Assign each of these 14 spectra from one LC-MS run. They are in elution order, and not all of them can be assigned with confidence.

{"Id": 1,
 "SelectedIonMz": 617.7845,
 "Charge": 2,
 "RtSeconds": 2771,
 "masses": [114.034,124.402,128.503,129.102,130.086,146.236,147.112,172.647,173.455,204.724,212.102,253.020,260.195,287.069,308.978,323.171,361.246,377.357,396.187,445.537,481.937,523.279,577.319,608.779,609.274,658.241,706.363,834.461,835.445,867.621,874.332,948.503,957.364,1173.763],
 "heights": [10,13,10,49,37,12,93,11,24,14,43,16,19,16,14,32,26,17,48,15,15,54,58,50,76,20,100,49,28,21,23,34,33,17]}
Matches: {"(+27.99)-C(+58.01)PNKESETIK": "strong"}
Explained intensity: 71%
Bond coverage: 8 of 9
Protein's organism: Mus musculus
Precursor neutral mass: 1233.554 Da
Residues whose order the peaks leave open: S6-E7
Peak identities: y6 (706.363), y1 (147.112), precursor-NH3(2+) (609.274), y5 (577.319), y9(2+) (523.279), precursor-H2O(2+) (608.779), y1-H2O (129.102), y7 (834.461), internal PN (212.102), y1-NH3 (130.086), y8 (948.503), b8-H2O (957.364), y3 (361.246), b7 (874.332), b5 (658.241), y2 (260.195), b2 (287.069)

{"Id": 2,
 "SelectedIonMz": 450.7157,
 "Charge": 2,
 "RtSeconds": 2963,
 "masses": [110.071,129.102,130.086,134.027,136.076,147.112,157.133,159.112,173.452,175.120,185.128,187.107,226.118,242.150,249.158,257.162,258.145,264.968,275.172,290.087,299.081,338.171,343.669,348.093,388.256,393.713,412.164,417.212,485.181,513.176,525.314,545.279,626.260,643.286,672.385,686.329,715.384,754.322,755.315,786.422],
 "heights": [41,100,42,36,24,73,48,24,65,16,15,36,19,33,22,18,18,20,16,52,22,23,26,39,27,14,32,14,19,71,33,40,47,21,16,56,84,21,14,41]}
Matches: {"(+27.99)-SVC(+58.01)HLQK": "weak", "S(+27.99)VC(+58.01)HLQK": "very weak"}
Localization is not certain.
Protein's organism: Mus musculus
Precursor neutral mass: 899.417 Da
Peak identities (best match): y1-H2O (129.102), y1 (147.112), b4 (513.176), y5 (686.329), b5 (626.260), y1-NH3 (130.086), Imm-H (110.071), a2 (187.107), y4 (525.314), internal C(+58.01)HL (412.164), y3 (388.256), y5(2+) (343.669), b6 (754.322), a4 (485.181), y2-NH3 (258.145), y2-H2O (257.162), y2 (275.172)

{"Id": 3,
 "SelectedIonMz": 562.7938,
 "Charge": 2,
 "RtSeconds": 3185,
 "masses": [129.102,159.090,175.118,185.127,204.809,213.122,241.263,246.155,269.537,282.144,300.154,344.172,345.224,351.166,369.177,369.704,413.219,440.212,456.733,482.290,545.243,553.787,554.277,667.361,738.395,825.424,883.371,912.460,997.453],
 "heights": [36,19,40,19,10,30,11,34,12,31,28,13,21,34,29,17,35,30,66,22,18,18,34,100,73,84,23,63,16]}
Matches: {"(+27.99)-ALSSAGQHVAR": "strong"}
Explained intensity: 78%
Bond coverage: 7 of 10
Protein's organism: Mus musculus
Precursor neutral mass: 1123.573 Da
Residues whose order the peaks leave open: A1-L2, G6-H8
Peak identities: y6 (667.361), y8 (825.424), y7 (738.395), y9(2+) (456.733), y9 (912.460), y1 (175.118), y8(2+) (413.219), y2 (246.155), precursor-NH3(2+) (554.277), b3-H2O (282.144), b9(2+) (440.212), b2 (213.122), b4-H2O (369.177), b3 (300.154), y3 (345.224), a2 (185.127), precursor-H2O(2+) (553.787), y7(2+) (369.704)

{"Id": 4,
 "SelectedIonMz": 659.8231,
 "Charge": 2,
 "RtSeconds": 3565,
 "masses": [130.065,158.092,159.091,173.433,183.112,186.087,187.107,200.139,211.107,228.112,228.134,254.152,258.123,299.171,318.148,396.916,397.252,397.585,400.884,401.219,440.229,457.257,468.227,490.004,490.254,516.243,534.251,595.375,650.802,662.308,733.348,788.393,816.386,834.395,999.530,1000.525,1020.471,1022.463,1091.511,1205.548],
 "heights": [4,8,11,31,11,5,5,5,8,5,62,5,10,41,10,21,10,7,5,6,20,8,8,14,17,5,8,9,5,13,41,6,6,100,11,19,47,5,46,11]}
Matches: {"INAWTAQS(+27.99)NSAK": "weak", "INAWTAQSNS(+27.99)AK": "weak"}
Localization is not certain.
Protein's organism: Mus musculus
Precursor neutral mass: 1317.632 Da
Peak identities (best match): y8 (834.395), b2 (228.134), y9 (1020.471), y10 (1091.511), b3 (299.171), y7 (733.348), y6 (662.308), Imm-W (159.091), y11 (1205.548), internal AW (258.123), b4-NH3 (468.227), b2-NH3 (211.107), internal NA-CO (158.092), y5 (534.251), y8-H2O (816.386), a2 (200.139), internal NA (186.087), y5-H2O (516.243)

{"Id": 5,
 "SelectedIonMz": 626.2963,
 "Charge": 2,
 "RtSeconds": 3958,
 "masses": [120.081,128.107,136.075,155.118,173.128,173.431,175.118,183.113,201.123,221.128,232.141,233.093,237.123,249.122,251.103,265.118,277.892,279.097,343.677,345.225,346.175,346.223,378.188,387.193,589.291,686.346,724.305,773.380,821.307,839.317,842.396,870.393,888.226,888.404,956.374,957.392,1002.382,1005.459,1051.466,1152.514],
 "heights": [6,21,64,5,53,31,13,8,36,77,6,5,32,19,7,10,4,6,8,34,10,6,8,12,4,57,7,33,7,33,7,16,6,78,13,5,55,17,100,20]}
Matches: {"VTYS(+27.99)SPEDGIR": "strong"}
Explained intensity: 65%
Bond coverage: 8 of 10
Precursor neutral mass: 1250.578 Da
Residues whose order the peaks leave open: E7-D8, G9-I10
Peak identities: y9 (1051.466), y8 (888.404), Imm-Y (136.075), y6 (686.346), a2 (173.128), b2 (201.123), y3 (345.225), y7 (773.380), internal TY-CO (237.123), y10 (1152.514), y8-H2O (870.393), y1 (175.118), y7(2+) (387.193), internal TY (265.118), b3-H2O (346.175), y7-H2O(2+) (378.188), b2-H2O (183.113), y6(2+) (343.677), internal YS(+27.99)-CO (251.103), internal YS(+27.99) (279.097), y5 (589.291)

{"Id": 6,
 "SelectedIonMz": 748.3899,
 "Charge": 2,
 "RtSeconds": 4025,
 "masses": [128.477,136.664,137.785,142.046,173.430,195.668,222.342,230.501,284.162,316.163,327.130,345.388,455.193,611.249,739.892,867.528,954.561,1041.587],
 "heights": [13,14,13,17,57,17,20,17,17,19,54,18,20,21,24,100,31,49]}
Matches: {"PGGDQSSPPVTLAAAK": "strong"}
Explained intensity: 49%
Bond coverage: 4 of 15
Protein's organism: Mus musculus
Precursor neutral mass: 1494.765 Da
Residues whose order the peaks leave open: P1-D4, P8-K16
Peak identities: y9 (867.528), b4 (327.130), y11 (1041.587), y10 (954.561), b5 (455.193)

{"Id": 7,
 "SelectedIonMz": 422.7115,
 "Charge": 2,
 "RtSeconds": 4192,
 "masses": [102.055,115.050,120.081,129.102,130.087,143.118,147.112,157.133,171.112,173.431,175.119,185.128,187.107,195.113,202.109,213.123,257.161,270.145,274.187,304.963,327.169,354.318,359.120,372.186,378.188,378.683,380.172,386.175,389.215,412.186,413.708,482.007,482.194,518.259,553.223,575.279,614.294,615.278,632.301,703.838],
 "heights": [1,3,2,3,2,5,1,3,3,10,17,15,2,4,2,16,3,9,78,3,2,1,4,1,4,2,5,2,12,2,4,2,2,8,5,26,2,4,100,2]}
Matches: {"(+27.99)-ALGGEDVR": "moderate"}
Precursor neutral mass: 843.408 Da
Peak identities: y6 (632.301), y2 (274.187), y5 (575.279), y1 (175.119), b2 (213.123), a2 (185.128), y3 (389.215), b3 (270.145), y4 (518.259), internal LG-CO (143.118), b6-H2O (553.223), b2-H2O (195.113), y6-NH3 (615.278), internal GGED (359.120), precursor-H2O(2+) (413.708), y2-NH3 (257.161), internal LG (171.112), internal GG (115.050), b4 (327.169), y6-H2O (614.294), Imm-E (102.055), y3-NH3 (372.186)

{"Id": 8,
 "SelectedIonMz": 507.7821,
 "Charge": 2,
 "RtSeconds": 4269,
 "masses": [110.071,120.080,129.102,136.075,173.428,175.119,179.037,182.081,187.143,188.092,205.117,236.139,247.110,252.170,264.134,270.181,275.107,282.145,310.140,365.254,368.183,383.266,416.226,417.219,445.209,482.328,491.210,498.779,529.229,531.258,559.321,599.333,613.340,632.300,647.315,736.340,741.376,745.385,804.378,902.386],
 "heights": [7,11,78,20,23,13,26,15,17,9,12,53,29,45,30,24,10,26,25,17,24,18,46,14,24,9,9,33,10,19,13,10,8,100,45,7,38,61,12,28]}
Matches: {"(+27.99)-LKITDSGPR": "strong"}
Explained intensity: 37%
Bond coverage: 5 of 8
Precursor neutral mass: 1013.550 Da
Residues whose order the peaks leave open: L1-K2, S6-P8
Peak identities: y6 (632.300), y7 (745.385), y4 (416.226), b2-H2O (252.170), precursor-H2O(2+) (498.779), b2 (270.181), y5 (531.258), b3 (383.266), b3-H2O (365.254), y1 (175.119)

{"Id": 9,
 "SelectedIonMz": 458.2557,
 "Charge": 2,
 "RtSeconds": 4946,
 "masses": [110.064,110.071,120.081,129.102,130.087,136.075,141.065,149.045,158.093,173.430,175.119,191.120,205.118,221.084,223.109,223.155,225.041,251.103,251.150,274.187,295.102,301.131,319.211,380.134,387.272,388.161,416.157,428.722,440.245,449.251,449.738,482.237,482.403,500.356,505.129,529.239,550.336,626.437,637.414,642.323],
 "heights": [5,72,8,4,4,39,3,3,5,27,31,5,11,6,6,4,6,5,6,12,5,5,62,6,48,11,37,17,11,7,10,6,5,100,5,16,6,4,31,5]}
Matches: {"(+27.99)-SYHLLVR": "moderate", "S(+27.99)YHLLVR": "very weak"}
Localization is not certain.
Protein's organism: Mus musculus
Precursor neutral mass: 914.497 Da
Peak identities (best match): y4 (500.356), Imm-H (110.071), y5(2+) (319.211), y3 (387.272), Imm-Y (136.075), b3 (416.157), y1 (175.119), y5 (637.414), b4 (529.239), y2 (274.187), a3 (388.161), precursor-NH3(2+) (449.738), precursor-H2O(2+) (449.251), internal HL (251.150), internal YH (301.131), b5 (642.323), y1-NH3 (158.093), a2 (251.103), internal HL-CO (223.155)

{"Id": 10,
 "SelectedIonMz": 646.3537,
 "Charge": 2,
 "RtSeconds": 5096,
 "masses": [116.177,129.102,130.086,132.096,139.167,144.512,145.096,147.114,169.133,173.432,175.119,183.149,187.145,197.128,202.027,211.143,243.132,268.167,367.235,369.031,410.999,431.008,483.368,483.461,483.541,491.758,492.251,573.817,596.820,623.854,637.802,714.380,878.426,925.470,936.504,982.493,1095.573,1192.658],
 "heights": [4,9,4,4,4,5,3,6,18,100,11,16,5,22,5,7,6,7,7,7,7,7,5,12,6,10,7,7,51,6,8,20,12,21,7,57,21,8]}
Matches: {"VPIGPNPVLS(+27.99)DR": "strong"}
Explained intensity: 51%
Bond coverage: 6 of 11
Precursor neutral mass: 1290.693 Da
Residues whose order the peaks leave open: P5-N6, P7-D11
Peak identities: y9 (982.493), y11(2+) (596.820), b2 (197.128), y8 (925.470), y10 (1095.573), y6 (714.380), a2 (169.133), internal PI-CO (183.149), y1 (175.119), y9(2+) (491.758), b4 (367.235), internal PIG (268.167), internal PI (211.143)

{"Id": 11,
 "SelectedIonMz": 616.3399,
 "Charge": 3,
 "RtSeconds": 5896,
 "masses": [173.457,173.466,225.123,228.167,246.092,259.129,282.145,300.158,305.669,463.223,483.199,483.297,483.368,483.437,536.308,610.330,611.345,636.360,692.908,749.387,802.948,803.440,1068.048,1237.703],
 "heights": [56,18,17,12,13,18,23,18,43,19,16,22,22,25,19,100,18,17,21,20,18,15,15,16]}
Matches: {"(+27.99)-ITGYIIKYEKPGSPPR": "very weak"}
Precursor neutral mass: 1845.998 Da
Peak identities: y6 (610.330), y6(2+) (305.669), b3-H2O (282.145), y12(2+) (692.908), b4 (463.223), b3 (300.158), y14(2+) (802.948), y11(2+) (636.360), b2-H2O (225.123), b10 (1237.703)

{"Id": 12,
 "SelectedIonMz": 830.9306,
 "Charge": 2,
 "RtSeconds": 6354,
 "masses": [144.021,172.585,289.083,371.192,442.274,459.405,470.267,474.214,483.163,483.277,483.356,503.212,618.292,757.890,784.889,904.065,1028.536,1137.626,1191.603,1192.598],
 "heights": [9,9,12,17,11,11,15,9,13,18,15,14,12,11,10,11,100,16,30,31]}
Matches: {"AGLEVYPSILNQDNK": "strong"}
Explained intensity: 58%
Bond coverage: 4 of 14
Protein's organism: Mus musculus
Precursor neutral mass: 1659.847 Da
Residues whose order the peaks leave open: A1-E4, P7-L10, N11-K15
Peak identities: y9 (1028.536), y10+i (1192.598), y10 (1191.603), b4 (371.192), b5 (470.267), y5 (618.292), y13-H2O(2+) (757.890)

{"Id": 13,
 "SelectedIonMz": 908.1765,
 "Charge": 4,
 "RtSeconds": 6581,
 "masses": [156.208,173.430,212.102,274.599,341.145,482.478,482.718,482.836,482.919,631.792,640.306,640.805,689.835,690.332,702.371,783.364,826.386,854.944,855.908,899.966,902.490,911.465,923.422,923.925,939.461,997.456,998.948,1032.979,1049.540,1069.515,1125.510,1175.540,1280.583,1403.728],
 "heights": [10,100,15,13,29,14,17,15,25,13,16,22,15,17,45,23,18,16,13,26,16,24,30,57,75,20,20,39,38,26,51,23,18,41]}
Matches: no peptide assigned
Precursor neutral mass: 3628.677 Da

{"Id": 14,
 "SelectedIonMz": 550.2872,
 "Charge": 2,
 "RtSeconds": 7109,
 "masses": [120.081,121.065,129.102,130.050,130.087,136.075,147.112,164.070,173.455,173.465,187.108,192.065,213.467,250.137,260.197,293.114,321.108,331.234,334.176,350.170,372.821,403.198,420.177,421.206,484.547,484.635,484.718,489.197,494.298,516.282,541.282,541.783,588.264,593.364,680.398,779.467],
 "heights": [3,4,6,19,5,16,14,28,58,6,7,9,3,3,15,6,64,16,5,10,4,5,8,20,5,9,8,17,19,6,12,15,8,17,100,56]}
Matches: {"(+27.99)-YEVSVYALK": "strong"}
Explained intensity: 78%
Bond coverage: 8 of 8
Protein's organism: Mus musculus
Precursor neutral mass: 1098.560 Da
Residues whose order the peaks leave open: none
Peak identities: y6 (680.398), b2 (321.108), y7 (779.467), a1 (164.070), internal SVYA (421.206), y4 (494.298), y5 (593.364), b4-H2O (489.197), y3 (331.234), Imm-Y (136.075), y2 (260.197), precursor-H2O(2+)+i (541.783), y1 (147.112), precursor-H2O(2+) (541.282), internal SVY (350.170), b1 (192.065), b5-H2O (588.264), b3 (420.177), internal VS (187.108), a2 (293.114), y1-H2O (129.102), y1-NH3 (130.087), internal VYA (334.176)

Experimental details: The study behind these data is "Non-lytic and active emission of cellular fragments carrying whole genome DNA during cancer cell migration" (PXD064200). Sample: Mus musculus. The study characterises large non-lytic cellular fragments, termed motile vesicles (MoVes), released by migrating cancer cells, and asks whether they carry genomic DNA and distinct proteins. Vesicle proteins isolated from the conditioned medium of mouse 4T1 breast cancer cells were profiled by LC-MS/MS. Only one run is deposited here, so no comparisons are supported. Proteins were proteolysed with trypsin. Spectra were acquired on Orbitrap Fusion.